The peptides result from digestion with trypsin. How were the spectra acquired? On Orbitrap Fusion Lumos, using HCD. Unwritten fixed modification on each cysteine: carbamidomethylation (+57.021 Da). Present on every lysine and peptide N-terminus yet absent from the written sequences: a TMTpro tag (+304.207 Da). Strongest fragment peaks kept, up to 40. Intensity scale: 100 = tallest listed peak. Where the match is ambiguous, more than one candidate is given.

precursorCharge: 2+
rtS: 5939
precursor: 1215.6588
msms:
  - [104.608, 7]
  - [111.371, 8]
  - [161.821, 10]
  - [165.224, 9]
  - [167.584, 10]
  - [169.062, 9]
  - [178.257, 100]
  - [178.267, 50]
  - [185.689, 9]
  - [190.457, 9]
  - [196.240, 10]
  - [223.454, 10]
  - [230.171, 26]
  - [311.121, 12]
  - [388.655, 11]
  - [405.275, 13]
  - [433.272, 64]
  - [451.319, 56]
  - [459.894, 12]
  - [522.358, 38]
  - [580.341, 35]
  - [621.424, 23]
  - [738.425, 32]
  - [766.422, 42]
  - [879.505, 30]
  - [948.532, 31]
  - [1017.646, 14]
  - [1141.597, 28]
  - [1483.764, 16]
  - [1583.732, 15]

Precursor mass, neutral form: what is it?
The calculation (m/z − 1.00728) × 2 returns 2429.303 Da.

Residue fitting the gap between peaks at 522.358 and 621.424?
The step is 99.066; valine (V) has residue mass 99.068 and matches it.

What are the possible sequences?
- QFWIFDVQNPDDVAK, almost certain

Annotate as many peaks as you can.
405.28 a1
433.27 b1
451.32 y1
522.36 y2
580.34 b2
621.42 y3
738.43 a3
766.42 b3
879.51 b4
948.53 y6
1141.60 b6

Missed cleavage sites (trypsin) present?
No missed cleavages.

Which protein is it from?
Platelet glycoprotein 4 (Cd36, Q08857), residues 64 to 78.

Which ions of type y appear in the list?
y1, y2, y3 and y6.

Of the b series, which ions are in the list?
b1, b2, b3, b4 and b6.